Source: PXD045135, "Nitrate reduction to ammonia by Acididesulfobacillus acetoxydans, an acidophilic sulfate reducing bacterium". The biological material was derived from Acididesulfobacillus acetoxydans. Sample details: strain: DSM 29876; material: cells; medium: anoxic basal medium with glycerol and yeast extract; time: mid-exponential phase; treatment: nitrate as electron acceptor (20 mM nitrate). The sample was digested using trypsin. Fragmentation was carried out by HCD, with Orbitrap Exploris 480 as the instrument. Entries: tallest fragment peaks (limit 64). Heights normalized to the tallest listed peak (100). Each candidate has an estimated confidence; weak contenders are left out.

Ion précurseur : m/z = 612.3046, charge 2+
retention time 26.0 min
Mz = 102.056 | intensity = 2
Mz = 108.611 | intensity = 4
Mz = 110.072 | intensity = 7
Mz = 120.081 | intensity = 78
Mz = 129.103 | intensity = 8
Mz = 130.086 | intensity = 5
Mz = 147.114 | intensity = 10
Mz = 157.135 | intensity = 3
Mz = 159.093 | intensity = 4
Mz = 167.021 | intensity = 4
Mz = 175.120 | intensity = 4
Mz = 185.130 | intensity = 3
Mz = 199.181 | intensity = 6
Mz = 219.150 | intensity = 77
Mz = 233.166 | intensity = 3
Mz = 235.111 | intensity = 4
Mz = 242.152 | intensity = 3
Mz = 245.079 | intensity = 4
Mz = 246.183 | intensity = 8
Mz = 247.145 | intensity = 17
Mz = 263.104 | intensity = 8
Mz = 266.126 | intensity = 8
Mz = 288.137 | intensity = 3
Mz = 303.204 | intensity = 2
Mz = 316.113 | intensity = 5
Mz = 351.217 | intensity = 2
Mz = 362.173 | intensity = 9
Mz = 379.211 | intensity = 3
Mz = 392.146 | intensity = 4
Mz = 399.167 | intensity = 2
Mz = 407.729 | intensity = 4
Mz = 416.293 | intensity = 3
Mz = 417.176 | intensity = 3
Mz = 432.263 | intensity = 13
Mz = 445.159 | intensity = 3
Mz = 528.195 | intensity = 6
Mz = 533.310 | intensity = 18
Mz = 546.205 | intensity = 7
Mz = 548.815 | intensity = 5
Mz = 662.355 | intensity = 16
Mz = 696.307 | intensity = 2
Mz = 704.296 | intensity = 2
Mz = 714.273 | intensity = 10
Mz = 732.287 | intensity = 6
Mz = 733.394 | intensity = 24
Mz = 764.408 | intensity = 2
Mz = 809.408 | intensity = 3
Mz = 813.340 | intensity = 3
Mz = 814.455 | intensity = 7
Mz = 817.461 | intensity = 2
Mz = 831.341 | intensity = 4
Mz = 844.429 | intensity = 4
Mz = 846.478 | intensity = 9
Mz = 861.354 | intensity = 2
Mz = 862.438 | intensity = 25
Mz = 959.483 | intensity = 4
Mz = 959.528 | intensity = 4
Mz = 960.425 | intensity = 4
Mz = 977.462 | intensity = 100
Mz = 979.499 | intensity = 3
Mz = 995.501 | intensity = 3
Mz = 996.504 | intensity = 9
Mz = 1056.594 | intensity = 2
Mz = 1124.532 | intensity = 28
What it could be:
#1 VFDEAETWVK: 0.99
Chemical formula: C57H82N12O18; Theoretical neutral mass: 1222.5870 Da; Precursor error: +6.2 ppm; Share of listed intensity explained: 76%; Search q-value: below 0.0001; Protein match: Pyridoxal 5'-phosphate synthase (DEACI_2119, A0A8S0X1T7); Position in protein: 92-101; Stretches of unproven order: none
Peak assignments:
| m/z | ion |
|---|---|
| 102.056 | E immonium |
| 120.081 | F immonium |
| 129.103 | y1-H2O |
| 130.086 | y1-NH3 |
| 147.114 | y1 |
| 159.093 | W immonium |
| 219.150 | a2 |
| 235.111 | internal FD-CO |
| 245.079 | internal DE |
| 246.183 | y2 |
| 247.145 | b2 |
| 263.104 | internal FD |
| 288.137 | internal TW |
| 316.113 | internal DEA |
| 362.173 | b3 |
| 392.146 | internal FDE |
| 399.167 | internal ETW-H2O |
| 417.176 | internal ETW |
| 432.263 | y3 |
| 445.159 | internal DEAE |
| 533.310 | y4 |
| 662.355 | y5 |
| 733.394 | y6 |
| 844.429 | y7-H2O |
| 862.438 | y7 |
| 977.462 | y8 |
| 1124.532 | y9 |
Probable second peptide in the scan: AGHLAMDILGVK (2+, m/z 612.84): b3 266.126, y3 303.204, b4 379.211, b8 809.408, y8 846.478